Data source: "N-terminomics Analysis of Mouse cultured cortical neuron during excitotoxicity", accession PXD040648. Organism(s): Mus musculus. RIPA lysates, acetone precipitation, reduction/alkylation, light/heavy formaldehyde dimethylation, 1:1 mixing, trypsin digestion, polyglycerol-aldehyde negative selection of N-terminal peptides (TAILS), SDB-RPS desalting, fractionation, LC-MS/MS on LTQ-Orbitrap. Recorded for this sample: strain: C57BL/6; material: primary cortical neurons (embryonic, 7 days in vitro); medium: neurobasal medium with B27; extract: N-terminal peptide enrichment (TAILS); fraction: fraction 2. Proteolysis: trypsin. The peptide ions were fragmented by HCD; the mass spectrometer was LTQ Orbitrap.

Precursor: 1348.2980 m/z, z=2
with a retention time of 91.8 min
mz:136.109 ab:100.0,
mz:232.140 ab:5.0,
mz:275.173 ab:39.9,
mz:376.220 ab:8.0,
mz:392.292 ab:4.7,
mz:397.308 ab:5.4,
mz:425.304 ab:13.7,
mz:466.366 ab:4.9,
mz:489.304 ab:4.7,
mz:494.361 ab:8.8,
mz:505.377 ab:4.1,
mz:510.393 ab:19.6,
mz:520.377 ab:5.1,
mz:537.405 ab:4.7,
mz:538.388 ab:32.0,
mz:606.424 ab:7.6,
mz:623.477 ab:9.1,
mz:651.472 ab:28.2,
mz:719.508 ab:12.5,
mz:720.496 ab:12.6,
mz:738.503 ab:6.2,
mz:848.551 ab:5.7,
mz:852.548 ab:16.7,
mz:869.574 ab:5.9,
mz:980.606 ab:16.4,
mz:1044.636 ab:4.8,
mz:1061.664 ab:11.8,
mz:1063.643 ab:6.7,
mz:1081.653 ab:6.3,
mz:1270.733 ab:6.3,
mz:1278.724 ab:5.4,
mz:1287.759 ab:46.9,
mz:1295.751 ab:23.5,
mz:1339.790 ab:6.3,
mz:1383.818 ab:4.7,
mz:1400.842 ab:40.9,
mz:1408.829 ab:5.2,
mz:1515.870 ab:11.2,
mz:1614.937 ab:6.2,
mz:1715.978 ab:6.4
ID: (me2+4)-MK(me2+4)TILSNQTVDIPENVEITLK(me2+4)GR (fairly high, 90%)
Mods: a deuterated dimethyl label on the N-terminus, a deuterated dimethyl label on K2 and a deuterated dimethyl label on K21 | Mass error: +2.6 ppm | Explained intensity: 87% | Backbone bonds with an ion: 17 of 22 | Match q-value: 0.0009 | Observed mass: 2694.581 Da
What each peak is: 232.14: y2, 392.29: y3, 505.38: y4, 606.42: y5, 719.51: y6, 848.55: y7, 1061.66: y9, 1287.76: y11, 1400.84: y12, 1515.87: y13, 1614.94: y14, 1715.98: y15, 425.30: b3, 538.39: b4, 651.47: b5, 738.50: b6, 852.55: b7, 980.61: b8, 1081.65: b9, 1295.75: b11, 1408.83: b12, 1044.64: y9-17, 1270.73: y11-17, 1383.82: y12-17, 520.38: b4-18, 720.50: b6-18, 1063.64: b9-18, 1278.72: b11-17, 136.11: a1, 397.31: a3, 510.39: a4, 623.48: a5, 1339.79: precursor-17^2+